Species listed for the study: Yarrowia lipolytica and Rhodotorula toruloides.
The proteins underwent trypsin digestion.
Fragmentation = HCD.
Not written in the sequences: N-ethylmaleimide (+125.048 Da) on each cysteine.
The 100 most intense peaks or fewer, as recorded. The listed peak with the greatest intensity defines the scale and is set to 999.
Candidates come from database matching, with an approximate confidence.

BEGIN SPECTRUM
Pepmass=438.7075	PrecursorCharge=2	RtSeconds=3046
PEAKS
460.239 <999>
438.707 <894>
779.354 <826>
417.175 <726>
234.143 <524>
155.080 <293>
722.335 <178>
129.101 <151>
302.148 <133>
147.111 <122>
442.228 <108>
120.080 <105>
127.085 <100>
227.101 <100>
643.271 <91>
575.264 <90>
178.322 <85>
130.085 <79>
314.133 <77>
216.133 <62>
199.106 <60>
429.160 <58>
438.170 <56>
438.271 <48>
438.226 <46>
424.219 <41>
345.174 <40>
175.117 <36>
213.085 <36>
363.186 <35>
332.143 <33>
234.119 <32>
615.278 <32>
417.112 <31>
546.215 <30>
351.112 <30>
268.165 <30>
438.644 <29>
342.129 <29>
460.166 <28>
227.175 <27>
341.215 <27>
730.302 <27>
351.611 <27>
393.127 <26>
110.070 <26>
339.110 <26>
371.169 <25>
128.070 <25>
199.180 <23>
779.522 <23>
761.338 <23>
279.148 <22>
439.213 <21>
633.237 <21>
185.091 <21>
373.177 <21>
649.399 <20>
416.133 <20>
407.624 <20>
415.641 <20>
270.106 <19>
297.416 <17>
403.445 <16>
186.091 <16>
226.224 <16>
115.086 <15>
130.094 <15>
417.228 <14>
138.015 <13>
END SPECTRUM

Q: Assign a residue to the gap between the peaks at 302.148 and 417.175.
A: That is a gap of 115.027, so it matches aspartate (D) (residue mass 115.027).

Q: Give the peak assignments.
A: y1 147.111, y2 234.143, y3 363.186, y4 460.239, y5 575.264, y6 722.335, y7 779.354, b2 155.080, b3 302.148, b4 417.175, b6 643.271, b7 730.302, y1-18 129.101, y1-17 130.085, y2-18 216.133, y3-18 345.174, y4-18 442.228, y7-18 761.338, a2 127.085, a6 615.278, p(2+) 438.707, int DP-28 185.091, int PE-28 199.106, int DP 213.085, int PE 227.101, int PES 314.133, int DPE 342.129, int DPES 429.160, imm F 120.080, p(2+) 13C 439.213

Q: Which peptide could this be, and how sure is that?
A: PGFDPESK (99%)

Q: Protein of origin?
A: Phosphatidylinositol-bisphosphatase (Rt10032_c17g5864, A0A511KNC3, Rhodotorula toruloides), residues 181 to 188; the same sequence is also encoded elsewhere (other genes: 2).